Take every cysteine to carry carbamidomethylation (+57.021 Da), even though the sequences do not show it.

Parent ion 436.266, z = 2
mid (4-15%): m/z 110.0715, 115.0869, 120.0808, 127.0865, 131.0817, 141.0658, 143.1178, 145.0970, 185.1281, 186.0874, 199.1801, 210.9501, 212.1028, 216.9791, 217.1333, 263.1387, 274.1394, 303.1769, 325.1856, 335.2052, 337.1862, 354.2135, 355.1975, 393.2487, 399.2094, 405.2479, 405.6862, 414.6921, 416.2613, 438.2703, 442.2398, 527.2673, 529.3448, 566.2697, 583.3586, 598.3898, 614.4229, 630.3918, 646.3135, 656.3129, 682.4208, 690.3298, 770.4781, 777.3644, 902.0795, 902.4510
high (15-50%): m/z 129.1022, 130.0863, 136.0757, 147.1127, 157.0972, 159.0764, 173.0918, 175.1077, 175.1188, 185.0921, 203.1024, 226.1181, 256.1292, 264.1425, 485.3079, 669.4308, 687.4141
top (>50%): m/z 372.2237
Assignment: TTALLPQK - firm
Share of listed intensity explained: 50%
Protein: Uncharacterized conserved protein (A0A0F7SWP8)
Position in protein: 113-120
Observed mass: 870.517 Da
Peak labels:
  147.1127 y1
  372.2237 y3
  485.3079 y4
  598.3898 y5
  669.4308 y6
  770.4781 y7
  203.1024 b2
  274.1394 b3
  129.1022 y1-H2O
  130.0863 y1-NH3
  354.2135 y3-H2O
  355.1975 y3-NH3
  185.0921 b2-H2O
  256.1292 b3-H2O
  175.1077 a2
  145.0970 internal TA-CO
  173.0918 internal TA
  185.1281 internal AL
  226.1181 internal PQ

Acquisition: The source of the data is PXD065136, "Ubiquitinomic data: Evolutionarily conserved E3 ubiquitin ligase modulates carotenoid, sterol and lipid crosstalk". organism=Phaffia rhodozyma. Experimental condition: strain: CBS 6938; material: cells; time: 12 h culture; extract: K-ε-GG ubiquitin remnant peptide enrichment. The proteins underwent trypsin digestion. MS2 spectra: HCD, acquired on Q Exactive HF-X.